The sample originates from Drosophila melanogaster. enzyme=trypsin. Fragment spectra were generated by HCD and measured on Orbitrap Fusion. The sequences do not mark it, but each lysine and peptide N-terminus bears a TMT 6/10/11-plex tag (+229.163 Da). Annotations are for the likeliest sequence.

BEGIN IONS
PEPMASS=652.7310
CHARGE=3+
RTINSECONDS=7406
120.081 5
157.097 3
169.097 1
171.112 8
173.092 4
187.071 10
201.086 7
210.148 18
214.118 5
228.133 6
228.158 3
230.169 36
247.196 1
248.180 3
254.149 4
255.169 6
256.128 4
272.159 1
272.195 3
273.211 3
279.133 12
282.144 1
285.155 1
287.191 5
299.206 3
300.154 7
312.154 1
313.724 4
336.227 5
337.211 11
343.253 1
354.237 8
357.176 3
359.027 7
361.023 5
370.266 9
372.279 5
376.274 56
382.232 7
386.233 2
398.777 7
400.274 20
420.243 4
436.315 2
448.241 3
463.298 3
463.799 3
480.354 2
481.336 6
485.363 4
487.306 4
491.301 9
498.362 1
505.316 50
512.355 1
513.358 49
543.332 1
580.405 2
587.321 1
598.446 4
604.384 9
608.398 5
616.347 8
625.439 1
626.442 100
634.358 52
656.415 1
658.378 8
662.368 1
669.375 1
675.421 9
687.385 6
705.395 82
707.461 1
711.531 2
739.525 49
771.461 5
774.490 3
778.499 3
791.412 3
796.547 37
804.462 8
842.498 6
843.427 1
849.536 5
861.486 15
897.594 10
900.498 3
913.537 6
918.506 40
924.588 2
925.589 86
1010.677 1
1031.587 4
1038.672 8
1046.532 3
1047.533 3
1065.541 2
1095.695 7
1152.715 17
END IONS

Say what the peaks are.
157.097 is int. GV, 171.112 is int. IG, 173.092 is int. AE-CO, 187.071 is int. GE, 201.086 is int. AE, 214.118 is int. GGV, 228.133 is int. IGG, 230.169 is whole tag, 282.144 is int. IGE-H2O, 285.155 is int. GGVA, 287.191 is b1+, 300.154 is int. IGE, 357.176 is int. GEIG, 372.279 is a2+, 376.274 is y1+, 400.274 is b2+, 485.363 is a3+, 487.306 is y2-H2O+, 505.316 is y2+, 513.358 is b3+, 598.446 is a4+, 616.347 is y3-H2O+, 626.442 is b4+, 634.358 is y3+, 687.385 is y4-H2O+, 705.395 is y4+, 711.531 is a5+, 739.525 is b5+, 796.547 is b6+, 804.462 is y5+, 861.486 is y6+, 897.594 is a7+, 900.498 is y7-H2O+, 918.506 is y7+, 925.589 is b7+, 1010.677 is a8+, 1031.587 is y8+, 1038.672 is b8+, 1095.695 is b9+, 1152.715 is b10+

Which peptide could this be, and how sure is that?
GIILIGEIGGVAEEK (prob. 99%)